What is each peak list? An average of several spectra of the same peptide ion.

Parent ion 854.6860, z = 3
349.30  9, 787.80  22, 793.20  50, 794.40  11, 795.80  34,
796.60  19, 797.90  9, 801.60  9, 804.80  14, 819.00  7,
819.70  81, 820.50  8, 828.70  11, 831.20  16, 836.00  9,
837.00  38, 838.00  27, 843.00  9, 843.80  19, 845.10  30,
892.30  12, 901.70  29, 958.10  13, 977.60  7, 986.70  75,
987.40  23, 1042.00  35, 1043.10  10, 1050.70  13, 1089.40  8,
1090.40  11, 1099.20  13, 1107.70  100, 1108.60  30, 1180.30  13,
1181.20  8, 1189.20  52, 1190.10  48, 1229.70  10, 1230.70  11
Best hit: NAYNQGLEC(cam)NHGDEEGGDDGVSPK, strong
Calculated monoisotopic mass: 2561.0361 Da | Intensity explained: 44% | Backbone bonds with an ion: 9 of 23 | Stretches of unproven order: N1-A2, C9-D13, G16-K24
Assignments: y21 2+ = 1107.70, y19 2+ = 986.70, y22 2+ = 1189.20, y22 3+ = 793.20, y16 2+ = 837.00, y17 2+ = 901.70, y9 = 831.20, y20 2+ = 1050.70, y18 2+ = 958.10, y17-H2O 2+ = 892.30, b3 = 349.30, y11 = 1089.40, y19-H2O 2+ = 977.60

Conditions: The sample was obtained from Rattus norvegicus. The data were collected using CID fragmentation. Fragment tolerance: 0.5 m/z.